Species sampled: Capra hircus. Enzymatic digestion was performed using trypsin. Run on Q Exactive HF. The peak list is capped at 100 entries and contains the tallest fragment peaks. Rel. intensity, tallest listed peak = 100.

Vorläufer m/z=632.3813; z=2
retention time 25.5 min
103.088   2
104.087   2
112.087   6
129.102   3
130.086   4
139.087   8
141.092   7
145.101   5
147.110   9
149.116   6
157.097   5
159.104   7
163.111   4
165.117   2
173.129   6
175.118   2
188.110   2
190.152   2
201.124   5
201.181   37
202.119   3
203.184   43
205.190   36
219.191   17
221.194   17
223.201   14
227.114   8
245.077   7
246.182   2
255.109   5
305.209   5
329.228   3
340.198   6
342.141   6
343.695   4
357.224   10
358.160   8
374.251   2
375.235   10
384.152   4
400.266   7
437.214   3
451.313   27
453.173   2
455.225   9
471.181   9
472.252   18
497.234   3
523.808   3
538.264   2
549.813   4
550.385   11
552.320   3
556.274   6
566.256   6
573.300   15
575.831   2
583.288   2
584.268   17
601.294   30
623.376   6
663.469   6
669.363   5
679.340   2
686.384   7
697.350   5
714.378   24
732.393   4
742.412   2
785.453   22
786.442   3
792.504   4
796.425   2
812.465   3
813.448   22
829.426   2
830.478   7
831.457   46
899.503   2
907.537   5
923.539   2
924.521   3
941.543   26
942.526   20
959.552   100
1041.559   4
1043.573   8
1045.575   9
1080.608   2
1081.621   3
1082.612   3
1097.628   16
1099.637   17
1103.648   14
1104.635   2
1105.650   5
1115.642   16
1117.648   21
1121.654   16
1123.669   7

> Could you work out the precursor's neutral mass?
Subtract 1.00728 from the m/z and multiply the result by 2: 1262.748 Da.

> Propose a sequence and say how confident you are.
LSRDELVK(itraq8)
Estimated confidence: 0.99

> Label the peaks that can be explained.
y1 at 451.313; y2 at 550.385; y3 at 663.469; y4 at 792.504; y5 at 907.537; y7++ at 575.831; b2 at 201.124; b3 at 357.224; b4 at 472.252; b5 at 601.294; b6 at 714.378; b7 at 813.448; y6-NH3++ at 523.808; b3-NH3 at 340.198; b4-NH3 at 455.225; b5-H2O at 583.288; b5-NH3 at 584.268; b6-NH3 at 697.350; b7-NH3 at 796.425; a2 at 173.129; a3 at 329.228; a5 at 573.300; a6 at 686.384; a7 at 785.453; precursor-H2O++ at 623.376; int(DEL) at 358.160; imm. R-NH3 at 112.087

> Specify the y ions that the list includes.
y1, y2, y3, y4, y5 and y7.

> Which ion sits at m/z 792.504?
m/z 792.504 is identified as y4, representing the last 4 residues (ELVK), charge 1+.

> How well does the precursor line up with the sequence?
Theory gives m/z 632.3823; the error is then -1.6 ppm.